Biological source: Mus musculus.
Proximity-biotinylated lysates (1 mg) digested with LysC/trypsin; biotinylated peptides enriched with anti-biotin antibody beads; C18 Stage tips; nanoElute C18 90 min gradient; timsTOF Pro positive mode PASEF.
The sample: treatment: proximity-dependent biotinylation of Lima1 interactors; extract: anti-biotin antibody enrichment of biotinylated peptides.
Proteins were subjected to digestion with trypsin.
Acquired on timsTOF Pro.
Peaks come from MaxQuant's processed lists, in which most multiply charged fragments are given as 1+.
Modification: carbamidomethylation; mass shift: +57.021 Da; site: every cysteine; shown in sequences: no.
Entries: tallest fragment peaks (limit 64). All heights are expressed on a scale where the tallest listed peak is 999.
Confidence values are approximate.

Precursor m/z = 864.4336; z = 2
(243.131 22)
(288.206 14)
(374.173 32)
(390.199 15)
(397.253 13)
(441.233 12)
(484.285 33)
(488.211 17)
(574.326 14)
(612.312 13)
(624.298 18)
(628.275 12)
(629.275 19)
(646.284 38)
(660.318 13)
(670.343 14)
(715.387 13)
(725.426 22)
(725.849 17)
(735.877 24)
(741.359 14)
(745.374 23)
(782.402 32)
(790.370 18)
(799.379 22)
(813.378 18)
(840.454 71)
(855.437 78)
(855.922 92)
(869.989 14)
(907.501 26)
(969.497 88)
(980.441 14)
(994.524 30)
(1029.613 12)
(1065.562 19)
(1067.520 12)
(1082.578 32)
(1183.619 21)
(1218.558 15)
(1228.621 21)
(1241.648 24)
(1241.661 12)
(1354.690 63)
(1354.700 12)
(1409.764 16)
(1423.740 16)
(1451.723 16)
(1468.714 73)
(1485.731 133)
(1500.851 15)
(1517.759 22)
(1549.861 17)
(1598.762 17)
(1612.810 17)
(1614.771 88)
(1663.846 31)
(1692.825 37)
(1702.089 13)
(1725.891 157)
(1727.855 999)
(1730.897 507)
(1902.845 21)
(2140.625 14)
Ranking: {"IEMNGTLEDQLSHLK": 0.99}
Elemental formula: C73H122N20O26S
Explained intensity: 55%
Bonds covered: 11 of 14
From protein: Alpha-actinin-4 (Actn4, P57780)
Position in protein: 678-692
Protein's organism: Mus musculus
Precursor neutral mass: 1726.853 Da
Cleavage: one end was not made by the enzyme
Matched peaks:
- b2, 243.131
- b3, 374.173
- y3, 397.253
- y4, 484.285
- b4, 488.211
- y11-NH3++, 612.312
- b6-H2O, 628.275
- b6, 646.284
- y6, 725.426
- b7-H2O, 741.359
- y14-NH3++, 799.379
- y7, 840.454
- prec-NH3++, 855.922
- y8, 969.497
- y9-NH3, 1065.562
- y9, 1082.578
- y10, 1183.619
- y12, 1354.700
- y13-NH3, 1468.714
- y13, 1485.731
- y14, 1614.771
- prec, 1727.855